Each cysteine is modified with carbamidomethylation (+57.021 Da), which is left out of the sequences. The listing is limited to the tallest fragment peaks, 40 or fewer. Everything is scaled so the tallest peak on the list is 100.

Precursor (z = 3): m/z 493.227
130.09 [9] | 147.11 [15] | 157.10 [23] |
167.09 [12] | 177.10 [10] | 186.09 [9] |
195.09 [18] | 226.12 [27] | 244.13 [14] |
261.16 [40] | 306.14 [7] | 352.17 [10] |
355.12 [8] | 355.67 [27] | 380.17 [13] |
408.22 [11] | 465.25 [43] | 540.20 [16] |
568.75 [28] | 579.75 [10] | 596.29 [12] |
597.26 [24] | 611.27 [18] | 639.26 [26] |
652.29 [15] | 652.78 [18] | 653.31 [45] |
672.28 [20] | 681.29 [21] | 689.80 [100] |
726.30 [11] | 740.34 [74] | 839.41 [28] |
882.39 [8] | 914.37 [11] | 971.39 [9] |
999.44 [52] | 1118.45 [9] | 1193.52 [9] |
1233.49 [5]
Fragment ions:
y1	147.11
y2	261.16
y3	408.22
y4	465.25
y5	596.29
y6	653.31
y7	740.34
y8	839.41
y9	999.44
y10^2+	568.75
y11	1193.52
y11^2+	597.26
y13^2+	689.80
b2	157.10
b6	639.26
b9	882.39
y1-NH3	130.09
y2-NH3	244.13
y12-H2O^2+	652.29
y12-NH3^2+	652.78
y13-NH3^2+	681.29
a6	611.27
int. GH-CO	167.09
int. GQ	186.09
int. GH	195.09
int. GHC	355.12
int. GQGH	380.17
Likeliest peptide: VGQGHCVSGMGFNK
Certainty: very strong
PTMs: only the fixed ones
Chemical formula: C61H96N20O19S2
Calculated mass: 1476.6602 Da
Intensity explained: 80%
Bonds covered: 13 of 13
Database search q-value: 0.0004
Source protein: Fibrillin-2 (FBN2, P35556)
Location: 2728-2741
Organism: Homo sapiens
Observed mass: 1476.659 Da
Stretches of unproven order: none

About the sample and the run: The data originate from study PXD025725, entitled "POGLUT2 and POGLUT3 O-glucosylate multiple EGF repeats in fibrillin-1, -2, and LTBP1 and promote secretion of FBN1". Species: Homo sapiens. Recorded for this sample: strain: HEK293T; material: recombinant protein purified from conditioned medium; genotype: wild type; protein: FBN2 C-terminal fragment. Peptides were produced with trypsin as the protease. The measurements used Q Exactive as the mass spectrometer and HCD for fragmentation.